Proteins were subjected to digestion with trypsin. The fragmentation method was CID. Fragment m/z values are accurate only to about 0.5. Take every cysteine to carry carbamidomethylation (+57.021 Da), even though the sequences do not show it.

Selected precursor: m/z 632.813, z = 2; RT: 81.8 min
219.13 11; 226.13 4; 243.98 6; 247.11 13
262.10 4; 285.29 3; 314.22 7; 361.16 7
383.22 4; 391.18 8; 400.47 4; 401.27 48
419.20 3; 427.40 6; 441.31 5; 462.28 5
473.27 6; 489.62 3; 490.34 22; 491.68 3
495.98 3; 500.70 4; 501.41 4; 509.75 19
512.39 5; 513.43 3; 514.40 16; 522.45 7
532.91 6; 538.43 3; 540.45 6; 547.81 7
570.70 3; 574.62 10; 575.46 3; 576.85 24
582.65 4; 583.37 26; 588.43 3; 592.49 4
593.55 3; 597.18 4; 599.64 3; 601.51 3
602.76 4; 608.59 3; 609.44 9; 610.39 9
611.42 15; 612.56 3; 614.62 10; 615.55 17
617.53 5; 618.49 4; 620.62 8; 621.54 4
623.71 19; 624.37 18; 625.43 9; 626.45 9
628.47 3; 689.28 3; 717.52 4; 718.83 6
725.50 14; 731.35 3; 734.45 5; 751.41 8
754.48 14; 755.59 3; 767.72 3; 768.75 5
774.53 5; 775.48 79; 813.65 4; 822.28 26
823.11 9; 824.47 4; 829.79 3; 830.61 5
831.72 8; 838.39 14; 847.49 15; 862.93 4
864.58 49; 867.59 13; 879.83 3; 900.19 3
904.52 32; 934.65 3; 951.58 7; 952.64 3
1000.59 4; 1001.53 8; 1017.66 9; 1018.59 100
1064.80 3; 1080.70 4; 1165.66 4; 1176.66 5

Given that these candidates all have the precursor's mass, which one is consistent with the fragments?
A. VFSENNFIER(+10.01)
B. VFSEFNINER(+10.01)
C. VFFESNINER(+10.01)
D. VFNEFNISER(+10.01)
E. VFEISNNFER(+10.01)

D; VFNEFNISER(+10.01).

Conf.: very high
Peak identities: 314.22 y2+, 401.27 y3+, 514.40 y4+, 628.47 y5+, 775.48 y6+, 904.52 y7+, 1018.59 y8+, 509.75 y8++, 1165.66 y9+, 583.37 y9++, 247.11 b2+, 490.34 b4+, 751.41 b6+, 864.58 b7+, 951.58 b8+, 1080.70 b9+, 610.39 y5-H2O+, 611.42 y5-NH3+, 1000.59 y8-H2O+, 1001.53 y8-NH3+, 473.27 b4-NH3+, 734.45 b6-NH3+, 847.49 b7-NH3+, 219.13 a2+, 462.28 a4+, 609.44 a5+, 623.71 precursor-H2O++, 612.56 y5-NH3+ 13C, 952.64 b8+ 13C